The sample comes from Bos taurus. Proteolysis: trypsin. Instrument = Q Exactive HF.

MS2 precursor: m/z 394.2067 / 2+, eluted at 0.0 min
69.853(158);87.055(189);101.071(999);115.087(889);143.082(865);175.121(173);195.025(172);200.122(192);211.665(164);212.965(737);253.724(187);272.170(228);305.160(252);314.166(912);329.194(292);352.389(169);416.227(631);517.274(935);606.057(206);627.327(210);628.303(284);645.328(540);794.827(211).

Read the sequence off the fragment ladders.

Taking the precursor at m/z 394.2067 with its charge of 2+, we get a neutral mass of 786.399 Da.

y ions: C-terminus first, starting mass water plus a proton (19.018):
y1 175.121: +156.103 = R
y2 272.170: +97.049 = P
y3 329.194: +57.024 = G
y4 416.227: +87.033 = S
y5 517.274: +101.047 = T
y6 645.328: +128.054 = Q
How far from the last y ion to MH+? 142.08 = possibly A + A

What the steps support is (142.08 Da)QTSGPR; they leave the rest open.

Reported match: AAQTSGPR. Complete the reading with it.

Gap 142.08 -> AA (142.074)
The peptide's calculated mass is 786.398 Da.

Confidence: high
Annotation: 101.071 immonium Q, 517.274 y5, 314.166 y6-H2O(2+), 115.087 a2, 143.082 b2, 416.227 y4, 645.328 y6, 329.194 y3, 628.303 y6-NH3, 272.170 y2, 627.327 y6-H2O, 175.121 y1